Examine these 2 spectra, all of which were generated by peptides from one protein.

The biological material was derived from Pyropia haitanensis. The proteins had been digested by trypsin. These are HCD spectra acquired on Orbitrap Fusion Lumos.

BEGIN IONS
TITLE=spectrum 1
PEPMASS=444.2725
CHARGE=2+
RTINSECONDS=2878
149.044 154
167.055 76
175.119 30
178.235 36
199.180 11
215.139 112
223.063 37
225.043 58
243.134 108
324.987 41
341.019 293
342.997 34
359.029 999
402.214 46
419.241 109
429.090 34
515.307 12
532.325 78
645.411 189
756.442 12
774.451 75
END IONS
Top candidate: LEILPFR
Estimated confidence: 0.99
Matched peaks: y(1) (175.119) | a(2) (215.139) | b(2) (243.134) | y(3)-NH3 (402.214) | y(3) (419.241) | y(4)-NH3 (515.307) | y(4) (532.325) | y(5) (645.411) | y(6)-H2O (756.442) | y(6) (774.451)

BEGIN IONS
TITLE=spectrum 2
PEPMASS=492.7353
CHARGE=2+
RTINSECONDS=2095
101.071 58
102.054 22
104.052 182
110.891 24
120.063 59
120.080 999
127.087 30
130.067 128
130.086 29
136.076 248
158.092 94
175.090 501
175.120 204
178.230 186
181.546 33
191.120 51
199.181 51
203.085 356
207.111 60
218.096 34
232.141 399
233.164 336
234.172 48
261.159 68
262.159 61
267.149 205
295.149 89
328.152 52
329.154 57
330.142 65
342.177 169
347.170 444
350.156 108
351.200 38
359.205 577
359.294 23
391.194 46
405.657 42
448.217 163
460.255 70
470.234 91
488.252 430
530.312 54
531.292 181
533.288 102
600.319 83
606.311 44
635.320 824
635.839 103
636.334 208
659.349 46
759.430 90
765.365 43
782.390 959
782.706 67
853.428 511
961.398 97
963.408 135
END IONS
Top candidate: MAFFEPSR
Estimated confidence: 0.99
Matched peaks: imm E (102.054) | imm M (104.052) | imm F (120.080) | y(1)-NH3 (158.092) | a(2) (175.090) | y(1) (175.120) | b(2) (203.085) | int. FF-CO (267.149) | int. FF (295.149) | y(3)-NH3 (342.177) | b(3) (350.156) | y(3) (359.205) | y(4)-H2O (470.234) | y(4) (488.252) | y(5) (635.320) | y(6)-NH3 (765.365) | y(6) (782.390) | y(7) (853.428)

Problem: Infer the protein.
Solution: Uncharacterized protein (I4F81_007000, A0ACC3C289, Pyropia yezoensis).

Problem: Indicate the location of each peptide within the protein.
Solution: LEILPFR (386-392), MAFFEPSR (403-410).

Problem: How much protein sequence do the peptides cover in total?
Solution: 15 of 453 residues covered (3%).